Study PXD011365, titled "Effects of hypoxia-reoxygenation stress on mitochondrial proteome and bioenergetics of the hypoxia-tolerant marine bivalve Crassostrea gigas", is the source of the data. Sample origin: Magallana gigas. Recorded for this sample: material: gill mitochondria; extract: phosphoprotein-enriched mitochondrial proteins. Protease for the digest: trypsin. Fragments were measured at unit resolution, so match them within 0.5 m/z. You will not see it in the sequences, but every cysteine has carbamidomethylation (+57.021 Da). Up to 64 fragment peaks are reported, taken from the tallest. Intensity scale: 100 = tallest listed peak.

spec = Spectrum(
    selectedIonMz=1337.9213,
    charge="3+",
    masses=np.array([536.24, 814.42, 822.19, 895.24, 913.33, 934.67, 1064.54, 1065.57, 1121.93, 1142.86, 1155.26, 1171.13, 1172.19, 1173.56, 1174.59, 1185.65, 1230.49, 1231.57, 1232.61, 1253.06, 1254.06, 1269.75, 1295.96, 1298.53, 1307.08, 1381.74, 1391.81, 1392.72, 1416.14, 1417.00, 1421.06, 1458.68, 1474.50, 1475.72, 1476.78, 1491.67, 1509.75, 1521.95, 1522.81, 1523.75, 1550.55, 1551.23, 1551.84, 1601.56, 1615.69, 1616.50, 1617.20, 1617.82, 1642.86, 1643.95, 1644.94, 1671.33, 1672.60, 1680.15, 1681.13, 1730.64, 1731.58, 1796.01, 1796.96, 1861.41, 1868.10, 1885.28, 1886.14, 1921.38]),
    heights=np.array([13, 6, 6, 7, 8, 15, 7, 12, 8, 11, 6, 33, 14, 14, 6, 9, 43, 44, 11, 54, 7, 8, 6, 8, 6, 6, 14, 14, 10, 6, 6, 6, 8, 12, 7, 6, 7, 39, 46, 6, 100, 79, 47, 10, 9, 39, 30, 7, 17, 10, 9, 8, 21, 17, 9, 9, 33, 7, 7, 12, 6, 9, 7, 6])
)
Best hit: EYMETQMGPDYYYGRPYPQPAMIGPYVYDMETR
ID confidence: confident
Other candidates: -
Mods: none | Molecular formula: C181H255N41O55S4 | Measured neutral mass: 4010.742 Da
Peak annotations: 536.24 is y4, 814.42 is y6, 822.19 is y14^2, 934.67 is y16^2, 1121.93 is b18^2, 1142.86 is y19^2, 1171.13 is y20^2, 1173.56 is y9, 1174.59 is y9 iso1, 1185.65 is b19^2, 1230.49 is y10, 1253.06 is y21^2, 1269.75 is b21^2, 1391.81 is b23^2, 1416.14 is y23^2, 1474.50 is y12, 1491.67 is b12-NH3, 1521.95 is y25^2, 1550.55 is y26^2 or b26^2, 1615.69 is y27^2, 1642.86 is y14, 1643.95 is y14 iso1, 1672.60 is b28-H2O^2 or b28-NH3^2, 1680.15 is y28^2, 1730.64 is y29^2, 1868.10 is y16